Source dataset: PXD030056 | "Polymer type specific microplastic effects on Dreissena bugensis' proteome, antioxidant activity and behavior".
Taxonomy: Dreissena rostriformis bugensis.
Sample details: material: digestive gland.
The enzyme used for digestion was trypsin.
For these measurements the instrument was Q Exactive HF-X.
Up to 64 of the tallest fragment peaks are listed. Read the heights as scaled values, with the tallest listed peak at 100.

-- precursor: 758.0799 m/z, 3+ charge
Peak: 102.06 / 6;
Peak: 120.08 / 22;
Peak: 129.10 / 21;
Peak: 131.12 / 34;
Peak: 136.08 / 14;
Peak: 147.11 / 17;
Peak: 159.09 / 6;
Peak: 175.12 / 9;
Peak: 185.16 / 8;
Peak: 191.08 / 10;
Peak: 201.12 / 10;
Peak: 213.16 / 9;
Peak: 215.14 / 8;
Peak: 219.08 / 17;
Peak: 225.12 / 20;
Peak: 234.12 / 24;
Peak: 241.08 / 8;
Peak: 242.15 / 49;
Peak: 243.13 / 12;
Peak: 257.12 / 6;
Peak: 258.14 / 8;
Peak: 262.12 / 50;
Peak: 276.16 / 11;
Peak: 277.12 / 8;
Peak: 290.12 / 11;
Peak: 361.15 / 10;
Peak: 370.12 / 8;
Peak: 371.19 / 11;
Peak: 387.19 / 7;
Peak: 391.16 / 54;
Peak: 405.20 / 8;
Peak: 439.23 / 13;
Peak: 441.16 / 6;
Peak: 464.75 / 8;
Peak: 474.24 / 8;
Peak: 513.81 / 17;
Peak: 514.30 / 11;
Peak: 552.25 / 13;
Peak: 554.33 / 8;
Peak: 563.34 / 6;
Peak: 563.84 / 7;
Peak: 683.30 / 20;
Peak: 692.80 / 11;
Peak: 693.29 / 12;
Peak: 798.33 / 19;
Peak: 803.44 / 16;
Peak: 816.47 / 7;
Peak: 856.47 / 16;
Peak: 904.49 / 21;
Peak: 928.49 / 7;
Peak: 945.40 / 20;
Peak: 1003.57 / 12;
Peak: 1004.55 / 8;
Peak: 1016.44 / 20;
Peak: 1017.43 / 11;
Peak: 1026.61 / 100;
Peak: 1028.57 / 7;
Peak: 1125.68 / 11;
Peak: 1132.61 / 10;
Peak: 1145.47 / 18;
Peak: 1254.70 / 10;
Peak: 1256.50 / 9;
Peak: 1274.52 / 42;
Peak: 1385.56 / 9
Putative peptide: M(ox)AAAIKPTQVIEVTGNSWVIK (secure)
Modified residues: oxidation on M1; Error: -5.2 ppm; Share of listed intensity explained: 23%; Backbone bonds with an ion: 9 of 20; Precursor neutral mass: 2271.218 Da
What each peak is: 262.12 = a3, 129.10 = y1-18, 904.49 = y8, 147.11 = y1, 219.08 = b2, 803.44 = y7, 290.12 = b3, 1132.61 = y10, 191.08 = a2, 361.15 = b4, 464.75 = b9^2, 474.24 = b5, 258.14 = int VTG, 928.49 = b9, 387.19 = int EVTG, 102.06 = immonium E, 159.09 = immonium W
Apparently also in the isolation window: NFEVPIKEWVVR/2 at m/z 758.42, with 175.12 = y1, 391.16 = b3, 816.47 = y6, 1026.61 = y8, 1125.68 = y9